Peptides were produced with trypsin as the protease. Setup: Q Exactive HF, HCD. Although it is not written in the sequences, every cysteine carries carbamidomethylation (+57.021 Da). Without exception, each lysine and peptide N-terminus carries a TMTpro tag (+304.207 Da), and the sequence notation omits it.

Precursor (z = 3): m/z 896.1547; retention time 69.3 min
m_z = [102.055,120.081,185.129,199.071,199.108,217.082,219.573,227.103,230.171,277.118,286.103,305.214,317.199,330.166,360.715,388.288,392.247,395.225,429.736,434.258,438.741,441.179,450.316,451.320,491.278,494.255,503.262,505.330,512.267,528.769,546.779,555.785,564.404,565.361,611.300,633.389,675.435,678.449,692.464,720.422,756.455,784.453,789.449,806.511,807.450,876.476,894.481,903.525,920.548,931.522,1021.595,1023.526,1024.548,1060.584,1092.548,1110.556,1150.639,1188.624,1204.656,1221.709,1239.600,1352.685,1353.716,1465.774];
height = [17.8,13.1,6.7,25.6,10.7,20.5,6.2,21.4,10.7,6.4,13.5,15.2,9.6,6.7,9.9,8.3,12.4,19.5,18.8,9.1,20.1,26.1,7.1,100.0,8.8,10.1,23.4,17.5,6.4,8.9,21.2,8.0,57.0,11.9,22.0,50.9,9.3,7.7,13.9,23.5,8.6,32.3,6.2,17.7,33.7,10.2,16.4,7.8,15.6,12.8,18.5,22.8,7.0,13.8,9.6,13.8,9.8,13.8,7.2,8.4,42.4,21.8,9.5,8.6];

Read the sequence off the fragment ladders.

The precursor is at m/z 896.1547, its charge is 3+, and its neutral mass is 2685.442 Da.

For the y series, read from the C-terminus and start from water plus a proton (19.018):
y1 451.320: +432.302 = K(+304.21)
y2 564.404: +113.084 = L/I
y3 692.464: +128.060 = Q
y4 806.511: +114.047 = N
y5 920.548: +114.037 = N
y6 1021.595: +101.047 = T
y7 1150.639: +129.044 = E
Subtract the last y ion from the whole peptide (MH+): 1535.81 = residues not identified by this step

With a proton (1.007) as the starting point, the b ladder from the N-terminus reads:
b1 392.247: +391.240 = S with the terminal +304.21
b2 505.330: +113.083 = L/I
b3 633.389: +128.059 = Q
b4 720.422: +87.033 = S
b5 807.450: +87.028 = S
b6 894.481: +87.031 = S
b7 1023.526: +129.045 = E
b8 1110.556: +87.030 = S
b9 1239.600: +129.044 = E
b10 1352.685: +113.085 = L/I
b11 1465.774: +113.089 = L/I

b 1465.774 plus y 1150.639 differs from the neutral mass plus two protons by 71.04 = A

The spectrum matches SLQSSSESELLAETNNQLK, whose calculated mass is 2685.432 Da. Telling L from I takes more than these masses.

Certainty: 0.99
Peak labels: E immonium (102.055), internal LA (185.129), internal SE-H2O (199.071), internal SE (217.082), cleaved tag (305.214), internal SEL (330.166), b1 (392.247), y1 (451.320), b2 (505.330), y2 (564.404), b3 (633.389), y3-NH3 (675.435), y3 (692.464), b4 (720.422), b5-H2O (789.449), y4 (806.511), b5 (807.450), b6-H2O (876.476), b6 (894.481), y5-NH3 (903.525), y5 (920.548), y6 (1021.595), b7 (1023.526), b8-H2O (1092.548), b8 (1110.556), y7 (1150.639), y8-NH3 (1204.656), b9 (1239.600), b10 (1352.685), b11 (1465.774)